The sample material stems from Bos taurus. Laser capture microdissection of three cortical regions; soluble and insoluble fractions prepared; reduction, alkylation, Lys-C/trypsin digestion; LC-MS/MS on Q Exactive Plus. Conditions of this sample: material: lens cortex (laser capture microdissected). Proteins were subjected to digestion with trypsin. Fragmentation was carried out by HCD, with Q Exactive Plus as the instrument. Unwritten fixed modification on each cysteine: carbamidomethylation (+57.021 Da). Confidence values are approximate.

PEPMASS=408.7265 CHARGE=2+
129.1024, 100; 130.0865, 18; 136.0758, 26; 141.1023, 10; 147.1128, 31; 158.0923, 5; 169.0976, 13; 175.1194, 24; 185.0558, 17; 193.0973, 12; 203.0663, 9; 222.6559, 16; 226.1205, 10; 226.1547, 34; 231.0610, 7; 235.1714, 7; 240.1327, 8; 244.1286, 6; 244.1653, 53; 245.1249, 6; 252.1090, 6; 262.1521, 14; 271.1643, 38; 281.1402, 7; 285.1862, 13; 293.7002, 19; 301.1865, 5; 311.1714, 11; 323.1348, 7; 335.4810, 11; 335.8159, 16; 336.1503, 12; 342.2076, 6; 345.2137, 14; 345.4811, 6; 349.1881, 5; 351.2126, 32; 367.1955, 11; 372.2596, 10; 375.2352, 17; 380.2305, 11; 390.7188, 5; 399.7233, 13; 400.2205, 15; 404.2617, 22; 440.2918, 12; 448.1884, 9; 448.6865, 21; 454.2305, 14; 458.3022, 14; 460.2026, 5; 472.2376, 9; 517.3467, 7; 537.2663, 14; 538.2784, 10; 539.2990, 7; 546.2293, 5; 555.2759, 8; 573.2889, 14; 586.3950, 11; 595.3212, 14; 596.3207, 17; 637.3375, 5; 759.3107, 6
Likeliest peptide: DDKLTPK (99%)
Elemental formula: C35H61N9O13
Calculated mass: 815.4389 Da
Matched intensity: 46%
Explained peaks: y1-H2O (129.10), y1-NH3 (130.09), y1 (147.11), a2 (203.07), y2-H2O (226.15), b2 (231.06), y2 (244.17), y5-NH3^2 (285.19), y5^2 (293.70), y6-H2O^2 (342.21), y3 (345.21), y6^2 (351.21), precursor-H2O^2 (399.72), y4-H2O (440.29), b4-H2O (454.23), y4 (458.30), b4 (472.24), b5-H2O (555.28), b5 (573.29), y5 (586.40)